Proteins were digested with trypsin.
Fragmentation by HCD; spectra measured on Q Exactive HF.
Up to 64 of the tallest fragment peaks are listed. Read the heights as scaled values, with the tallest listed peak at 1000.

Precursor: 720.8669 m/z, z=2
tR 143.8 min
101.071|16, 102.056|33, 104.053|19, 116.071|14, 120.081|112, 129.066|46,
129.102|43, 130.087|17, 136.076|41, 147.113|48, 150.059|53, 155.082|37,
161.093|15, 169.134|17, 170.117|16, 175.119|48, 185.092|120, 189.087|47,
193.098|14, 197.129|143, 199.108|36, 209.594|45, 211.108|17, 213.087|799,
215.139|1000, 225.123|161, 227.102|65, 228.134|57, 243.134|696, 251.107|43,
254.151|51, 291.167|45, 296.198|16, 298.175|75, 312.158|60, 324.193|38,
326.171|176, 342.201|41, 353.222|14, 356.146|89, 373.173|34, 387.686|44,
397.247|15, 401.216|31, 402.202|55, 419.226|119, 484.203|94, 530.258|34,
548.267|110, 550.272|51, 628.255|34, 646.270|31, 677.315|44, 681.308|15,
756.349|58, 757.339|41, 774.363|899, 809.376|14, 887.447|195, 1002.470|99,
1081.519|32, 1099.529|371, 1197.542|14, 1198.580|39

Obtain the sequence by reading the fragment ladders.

The precursor at m/z 720.8669 with charge 2+ has a neutral mass of 1439.719 Da.

For the y series, read from the C-terminus and start from water plus a proton (19.018):
y1 147.113: +128.095 = K
y3 291.167: +144.054 = tentatively G + S, order unknown
y4 419.226: +128.059 = Q
y5 548.267: +129.041 = E
y6 677.315: +129.048 = E
y7 774.363: +97.048 = P
y8 887.447: +113.084 = L/I
y9 1002.470: +115.023 = D
y10 1099.529: +97.059 = P
The gap from the last y ion to the whole peptide (MH+) is 341.20, which corresponds to residues left unassigned

The b ladder begins at 1.007 (a proton) and is read from the N-terminus:
b2 243.134: +242.127 = tentatively E + L/I, or K + N, order unknown
b3 342.201: +99.067 = V

Partial sequence: [242.127 Da]VPDLPEEQ[144.054 Da]K. Mass does not tell L from I, so L stands for either.

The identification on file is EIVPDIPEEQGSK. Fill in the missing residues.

242.127 Da is EI, whose residues add up to 242.127.
144.054 Da is GS, whose residues add up to 144.053.
Its calculated mass is 1439.714 Da, and the precursor gives 1439.719.

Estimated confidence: 99%
Fragment assignments: 101.071 is imm(Q), 102.056 is a_1, 129.102 is y_1-18, 130.087 is y_1-17, 147.113 is y_1, 169.134 is internal VP-28, 185.092 is internal PD-28, 197.129 is internal VP, 199.108 is internal PE-28, 213.087 is internal PD, 215.139 is a_2, 225.123 is b_2-18, 227.102 is internal PE, 243.134 is b_2, 291.167 is y_3, 312.158 is internal VPD, 324.193 is b_3-18, 326.171 is internal PDI, 342.201 is b_3, 356.146 is internal PEE, 387.686 is y_7(2+), 401.216 is y_4-18, 402.202 is y_4-17, 419.226 is y_4, 484.203 is internal PEEQ, 530.258 is y_5-18, 548.267 is y_5, 550.272 is y_10(2+), 628.255 is internal PEEQGS, 677.315 is y_6, 681.308 is internal PDIPEE, 756.349 is y_7-18, 757.339 is y_7-17, 774.363 is y_7, 887.447 is y_8, 1002.470 is y_9, 1081.519 is y_10-18, 1099.529 is y_10